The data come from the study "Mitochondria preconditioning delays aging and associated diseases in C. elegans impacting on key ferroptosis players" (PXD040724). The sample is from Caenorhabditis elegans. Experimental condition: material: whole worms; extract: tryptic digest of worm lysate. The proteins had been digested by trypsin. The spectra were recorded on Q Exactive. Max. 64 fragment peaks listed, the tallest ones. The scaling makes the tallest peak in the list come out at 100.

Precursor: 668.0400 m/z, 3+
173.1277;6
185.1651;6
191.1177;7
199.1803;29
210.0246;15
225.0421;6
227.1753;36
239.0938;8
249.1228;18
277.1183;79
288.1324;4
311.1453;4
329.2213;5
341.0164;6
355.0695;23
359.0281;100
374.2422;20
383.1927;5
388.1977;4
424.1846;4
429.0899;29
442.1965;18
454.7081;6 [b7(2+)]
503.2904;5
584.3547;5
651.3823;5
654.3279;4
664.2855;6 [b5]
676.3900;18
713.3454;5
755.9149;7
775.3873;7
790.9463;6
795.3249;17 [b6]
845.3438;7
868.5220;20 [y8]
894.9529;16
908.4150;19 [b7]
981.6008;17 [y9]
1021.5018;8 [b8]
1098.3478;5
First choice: FRAEC(cam)MLILSSIIHLAK (90%)
Monoisotopic mass: 2001.0904 Da; Share of listed intensity explained: 15%; Cleavages seen: 5 of 16; Source protein: Coatomer subunit beta (copb-1, Q9TYL9); Residues: 582-598; Organism: Caenorhabditis elegans